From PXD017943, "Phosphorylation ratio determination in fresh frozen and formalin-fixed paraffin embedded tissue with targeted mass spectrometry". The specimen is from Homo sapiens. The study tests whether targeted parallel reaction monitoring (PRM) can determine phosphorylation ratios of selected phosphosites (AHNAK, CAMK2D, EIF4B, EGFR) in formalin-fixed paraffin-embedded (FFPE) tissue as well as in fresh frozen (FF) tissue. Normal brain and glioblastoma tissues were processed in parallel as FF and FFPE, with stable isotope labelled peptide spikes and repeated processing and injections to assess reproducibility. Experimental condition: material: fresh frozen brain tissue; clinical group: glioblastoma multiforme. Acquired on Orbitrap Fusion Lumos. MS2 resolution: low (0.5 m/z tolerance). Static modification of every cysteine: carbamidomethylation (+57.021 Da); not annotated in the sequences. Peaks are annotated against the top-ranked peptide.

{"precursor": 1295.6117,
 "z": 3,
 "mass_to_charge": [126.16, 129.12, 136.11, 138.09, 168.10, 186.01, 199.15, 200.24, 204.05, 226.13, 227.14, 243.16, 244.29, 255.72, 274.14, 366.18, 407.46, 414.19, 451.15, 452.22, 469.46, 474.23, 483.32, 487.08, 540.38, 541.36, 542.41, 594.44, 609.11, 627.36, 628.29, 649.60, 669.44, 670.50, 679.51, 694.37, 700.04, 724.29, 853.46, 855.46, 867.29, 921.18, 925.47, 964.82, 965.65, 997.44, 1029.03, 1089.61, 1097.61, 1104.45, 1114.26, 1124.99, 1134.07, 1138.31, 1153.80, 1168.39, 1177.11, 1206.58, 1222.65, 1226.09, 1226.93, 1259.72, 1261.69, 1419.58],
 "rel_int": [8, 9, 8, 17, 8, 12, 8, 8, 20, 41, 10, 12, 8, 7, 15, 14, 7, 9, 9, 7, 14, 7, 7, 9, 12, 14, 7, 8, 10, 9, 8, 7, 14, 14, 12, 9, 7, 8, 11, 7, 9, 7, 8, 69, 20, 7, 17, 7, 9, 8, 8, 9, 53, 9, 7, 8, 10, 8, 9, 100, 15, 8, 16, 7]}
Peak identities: nothing assigned
Candidate peptides: unknown
Precursor neutral mass: 3883.813 Da